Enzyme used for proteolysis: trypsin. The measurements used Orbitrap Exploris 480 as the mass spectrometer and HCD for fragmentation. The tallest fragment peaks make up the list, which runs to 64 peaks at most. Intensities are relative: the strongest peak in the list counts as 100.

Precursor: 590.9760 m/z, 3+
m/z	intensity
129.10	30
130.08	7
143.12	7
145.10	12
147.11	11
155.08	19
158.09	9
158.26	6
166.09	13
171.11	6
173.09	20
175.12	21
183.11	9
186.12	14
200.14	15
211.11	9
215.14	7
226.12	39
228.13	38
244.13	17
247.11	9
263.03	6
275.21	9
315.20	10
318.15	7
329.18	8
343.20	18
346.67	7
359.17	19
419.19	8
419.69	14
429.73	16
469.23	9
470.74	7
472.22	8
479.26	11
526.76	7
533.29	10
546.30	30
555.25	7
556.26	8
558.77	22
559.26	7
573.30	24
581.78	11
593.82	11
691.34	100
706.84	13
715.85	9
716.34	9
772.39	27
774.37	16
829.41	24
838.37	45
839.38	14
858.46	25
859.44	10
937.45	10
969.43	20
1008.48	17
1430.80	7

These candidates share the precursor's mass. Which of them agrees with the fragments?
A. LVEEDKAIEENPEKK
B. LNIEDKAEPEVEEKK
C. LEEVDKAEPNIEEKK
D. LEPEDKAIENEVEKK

It's B: LNIEDKAEPEVEEKK.

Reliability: secure
Peak assignments: 129.10 is y1-H2O+ | 130.08 is y1-NH3+ | 147.11 is y1+ | 200.14 is a2+ | 211.11 is b2-NH3+ | 228.13 is b2+ | 275.21 is y2+ | 329.18 is internal KAE | 429.73 is y7++ | 533.29 is y4+ | 593.82 is y10++ | 706.84 is y12-H2O++ | 715.85 is y12++ | 772.39 is y13++ | 829.41 is y14++ | 858.46 is y7+